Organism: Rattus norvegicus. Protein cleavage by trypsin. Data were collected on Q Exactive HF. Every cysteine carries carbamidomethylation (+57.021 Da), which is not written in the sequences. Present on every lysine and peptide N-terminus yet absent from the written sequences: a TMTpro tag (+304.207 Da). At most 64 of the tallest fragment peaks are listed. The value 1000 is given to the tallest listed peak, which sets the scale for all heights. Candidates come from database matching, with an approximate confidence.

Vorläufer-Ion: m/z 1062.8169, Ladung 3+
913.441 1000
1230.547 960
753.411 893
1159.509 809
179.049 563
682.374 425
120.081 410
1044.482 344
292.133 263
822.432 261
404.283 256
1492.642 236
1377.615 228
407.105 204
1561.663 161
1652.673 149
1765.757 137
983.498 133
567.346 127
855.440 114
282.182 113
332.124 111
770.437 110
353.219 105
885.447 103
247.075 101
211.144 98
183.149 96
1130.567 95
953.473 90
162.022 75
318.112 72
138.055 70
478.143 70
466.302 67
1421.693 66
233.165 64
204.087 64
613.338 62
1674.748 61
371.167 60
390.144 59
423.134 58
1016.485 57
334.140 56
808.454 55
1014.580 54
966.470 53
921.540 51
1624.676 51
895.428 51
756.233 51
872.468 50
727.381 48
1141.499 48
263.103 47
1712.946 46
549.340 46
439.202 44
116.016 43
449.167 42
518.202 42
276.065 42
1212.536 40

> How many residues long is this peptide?
24 residues long.

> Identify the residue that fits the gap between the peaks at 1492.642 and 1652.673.
Gap of 160.031 observed, consistent with residue mass 160.031 for cysteine (C) with carbamidomethylation.

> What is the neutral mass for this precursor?
M = (m/z − 1.00728) × 3 = 3185.429 Da.

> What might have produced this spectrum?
{"VYDACMDAFDCLPLAALM[Oxidation]NQQFLC": 0.90, "VYDACMDAFDCLP[Oxidation]LAALMNQQFLC": 0.05}
The fragments leave the site open.

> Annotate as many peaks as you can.
120.081 -> F immonium, 179.049 -> y1, 183.149 -> int(LP-CO), 211.144 -> int(LP), 247.075 -> int(MD), 263.103 -> int(FD), 276.065 -> int(DC), 282.182 -> int(PLA), 292.133 -> y2, 318.112 -> int(MDA), 334.140 -> int(DAF), 353.219 -> int(PLAA), 371.167 -> int(NQQ), 390.144 -> int(M[Oxidation]NQ), 404.283 -> b1, 407.105 -> int(CMD), 423.134 -> int(FDC), 439.202 -> y3, 449.167 -> int(DAFD), 466.302 -> int(PLAAL), 478.143 -> int(DACM), 518.202 -> int(M[Oxidation]NQQ), 549.340 -> b2-H2O, 567.346 -> b2, 613.338 -> int(PLAALM[Oxidation]), 682.374 -> b3, 753.411 -> b4, 885.447 -> a5, 895.428 -> b5-H2O, 913.441 -> b5, 1016.485 -> a6, 1044.482 -> b6, 1141.499 -> b7-H2O, 1159.509 -> b7, 1212.536 -> b8-H2O, 1230.547 -> b8, 1377.615 -> b9, 1421.693 -> y12, 1492.642 -> b10, 1624.676 -> a11, 1652.673 -> b11, 1765.757 -> b12

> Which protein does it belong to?
Protein phosphatase 3 catalytic subunit alpha (Ppp3ca, P63329), residues 174 to 197.